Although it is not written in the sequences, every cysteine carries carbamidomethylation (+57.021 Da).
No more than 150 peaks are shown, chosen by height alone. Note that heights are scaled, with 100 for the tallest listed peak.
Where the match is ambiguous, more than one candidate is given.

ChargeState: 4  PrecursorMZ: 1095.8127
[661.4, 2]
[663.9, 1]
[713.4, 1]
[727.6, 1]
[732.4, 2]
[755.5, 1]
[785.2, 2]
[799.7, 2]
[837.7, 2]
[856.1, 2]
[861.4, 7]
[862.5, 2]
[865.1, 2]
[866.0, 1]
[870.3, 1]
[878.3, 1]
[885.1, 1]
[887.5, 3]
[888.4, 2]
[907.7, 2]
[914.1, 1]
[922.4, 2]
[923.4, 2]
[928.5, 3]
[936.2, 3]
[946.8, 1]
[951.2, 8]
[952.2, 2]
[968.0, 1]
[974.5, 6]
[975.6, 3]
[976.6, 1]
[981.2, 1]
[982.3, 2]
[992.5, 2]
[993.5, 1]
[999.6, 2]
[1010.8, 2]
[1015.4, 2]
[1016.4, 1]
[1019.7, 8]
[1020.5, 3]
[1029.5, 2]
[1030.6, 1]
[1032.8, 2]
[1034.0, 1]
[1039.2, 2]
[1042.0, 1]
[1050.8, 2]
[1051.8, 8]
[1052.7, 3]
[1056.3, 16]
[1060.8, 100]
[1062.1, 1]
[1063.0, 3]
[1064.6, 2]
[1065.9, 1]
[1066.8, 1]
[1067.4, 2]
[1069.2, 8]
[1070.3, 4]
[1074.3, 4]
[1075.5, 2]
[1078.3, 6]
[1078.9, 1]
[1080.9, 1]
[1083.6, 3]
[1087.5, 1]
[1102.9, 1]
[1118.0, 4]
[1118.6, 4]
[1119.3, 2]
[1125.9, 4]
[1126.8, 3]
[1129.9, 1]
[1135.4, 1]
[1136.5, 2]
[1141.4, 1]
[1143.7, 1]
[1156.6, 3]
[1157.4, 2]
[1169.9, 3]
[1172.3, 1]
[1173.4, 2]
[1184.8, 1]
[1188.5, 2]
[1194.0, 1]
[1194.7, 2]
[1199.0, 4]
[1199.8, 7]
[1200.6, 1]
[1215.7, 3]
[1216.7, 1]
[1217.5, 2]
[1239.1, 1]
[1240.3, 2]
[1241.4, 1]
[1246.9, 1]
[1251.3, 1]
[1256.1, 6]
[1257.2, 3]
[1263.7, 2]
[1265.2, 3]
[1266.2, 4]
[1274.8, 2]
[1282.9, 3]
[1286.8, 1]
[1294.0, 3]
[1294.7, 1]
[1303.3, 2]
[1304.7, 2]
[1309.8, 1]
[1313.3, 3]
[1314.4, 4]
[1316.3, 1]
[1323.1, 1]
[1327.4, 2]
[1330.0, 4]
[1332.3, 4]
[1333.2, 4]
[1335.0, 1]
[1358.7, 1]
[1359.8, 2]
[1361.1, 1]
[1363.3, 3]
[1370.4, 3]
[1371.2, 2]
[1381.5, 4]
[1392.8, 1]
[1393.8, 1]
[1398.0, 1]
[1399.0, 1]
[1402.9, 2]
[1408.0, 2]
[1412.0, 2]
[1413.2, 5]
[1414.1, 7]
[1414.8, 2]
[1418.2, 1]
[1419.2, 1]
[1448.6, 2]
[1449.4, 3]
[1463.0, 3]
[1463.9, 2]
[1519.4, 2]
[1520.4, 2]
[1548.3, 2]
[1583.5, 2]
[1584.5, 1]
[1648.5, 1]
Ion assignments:
  861.4 y7
  974.5 y8
  1215.7 y10
  1313.3 y22++
  1519.4 b27++
  1056.3 b28+++
  862.5 y7 13C
  975.6 y8 13C
  1216.7 y10 13C
Sequence: AAPFNNWLDGAKEDLLDIFIVHSVEEIQQLLEAHETFK
Certainty: firm, 99%
Not ruled out: none found
Error: +2.3 ppm | Matched intensity: 9% | Cleavages seen: 5 of 37 | Source protein: Alpha-actinin, sarcomeric (CGI_10003110, K1RH58) | Protein's organism: Magallana gigas | Residues whose order the peaks leave open: A1-L16, D17-I27, Q29-L30, E32-K38

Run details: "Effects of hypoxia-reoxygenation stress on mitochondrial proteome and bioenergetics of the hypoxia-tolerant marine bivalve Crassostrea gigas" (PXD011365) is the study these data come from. The biological source of the sample is Magallana gigas. Protease for the digest: trypsin. Fragment masses are of low resolution, good to about 0.5 m/z.